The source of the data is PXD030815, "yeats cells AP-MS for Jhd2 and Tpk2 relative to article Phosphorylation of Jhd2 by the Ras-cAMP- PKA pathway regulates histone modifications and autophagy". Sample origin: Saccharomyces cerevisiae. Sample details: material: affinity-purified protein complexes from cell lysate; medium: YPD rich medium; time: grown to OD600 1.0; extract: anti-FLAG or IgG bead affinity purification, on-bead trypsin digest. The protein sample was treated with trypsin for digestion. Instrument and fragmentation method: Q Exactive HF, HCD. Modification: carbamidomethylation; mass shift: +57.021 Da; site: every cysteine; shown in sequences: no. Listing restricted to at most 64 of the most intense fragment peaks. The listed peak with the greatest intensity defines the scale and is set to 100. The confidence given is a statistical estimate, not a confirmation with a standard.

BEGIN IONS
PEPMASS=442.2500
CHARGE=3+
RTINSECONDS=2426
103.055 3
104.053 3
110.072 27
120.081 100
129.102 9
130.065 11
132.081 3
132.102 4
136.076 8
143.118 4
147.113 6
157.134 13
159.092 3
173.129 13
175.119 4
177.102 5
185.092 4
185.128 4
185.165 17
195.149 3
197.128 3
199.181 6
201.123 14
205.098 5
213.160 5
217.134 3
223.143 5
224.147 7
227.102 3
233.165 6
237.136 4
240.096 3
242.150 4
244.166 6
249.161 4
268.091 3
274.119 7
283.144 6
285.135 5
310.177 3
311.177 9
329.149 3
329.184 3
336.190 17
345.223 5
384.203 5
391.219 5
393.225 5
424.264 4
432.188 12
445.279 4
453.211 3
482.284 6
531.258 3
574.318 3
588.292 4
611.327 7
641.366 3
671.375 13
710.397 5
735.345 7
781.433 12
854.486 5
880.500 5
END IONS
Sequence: FPSLVAVEHLGR
Certainty: strong
Mods: none
Chemical formula: C61H97N17O16
Calculated mass: 1323.7299 Da
Intensity explained: 37%
Bond coverage: 8 of 11
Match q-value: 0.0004
Protein: Inactive metallocarboxypeptidase ECM14 (ECM14, P38836)
Observed mass: 1323.728 Da
Order taken from the database: P2-L4, L10-G11
Annotation:
m/z 175.12: y1
m/z 345.22: y3
m/z 482.28: y4
m/z 611.33: y5
m/z 710.40: y6
m/z 781.43: y7
m/z 391.22: y7++
m/z 880.50: y8
m/z 393.23: y11+++
m/z 217.13: a2
m/z 110.07: Imm-H
m/z 120.08: Imm-F